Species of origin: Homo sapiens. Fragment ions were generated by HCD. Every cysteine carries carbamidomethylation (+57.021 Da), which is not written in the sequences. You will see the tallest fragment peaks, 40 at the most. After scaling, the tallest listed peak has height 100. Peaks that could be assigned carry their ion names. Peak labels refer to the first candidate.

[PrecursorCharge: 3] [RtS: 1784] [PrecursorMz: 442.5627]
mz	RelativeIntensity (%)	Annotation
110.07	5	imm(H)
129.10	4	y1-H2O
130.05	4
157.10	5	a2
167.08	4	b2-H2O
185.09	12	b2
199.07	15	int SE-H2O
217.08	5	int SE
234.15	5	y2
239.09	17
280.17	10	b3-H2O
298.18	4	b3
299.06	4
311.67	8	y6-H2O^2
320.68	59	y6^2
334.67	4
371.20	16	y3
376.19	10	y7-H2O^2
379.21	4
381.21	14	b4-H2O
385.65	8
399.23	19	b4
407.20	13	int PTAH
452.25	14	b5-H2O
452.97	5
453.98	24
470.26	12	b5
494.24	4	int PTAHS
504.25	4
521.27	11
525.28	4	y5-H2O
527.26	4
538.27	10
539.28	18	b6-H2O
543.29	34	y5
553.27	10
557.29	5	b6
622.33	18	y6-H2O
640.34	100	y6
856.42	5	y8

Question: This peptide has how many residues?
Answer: Number of residues: 13.

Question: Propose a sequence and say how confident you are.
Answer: PSLTASEPTAHSK, high, 99%

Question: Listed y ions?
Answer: y2, y3, y5, y6 and y8.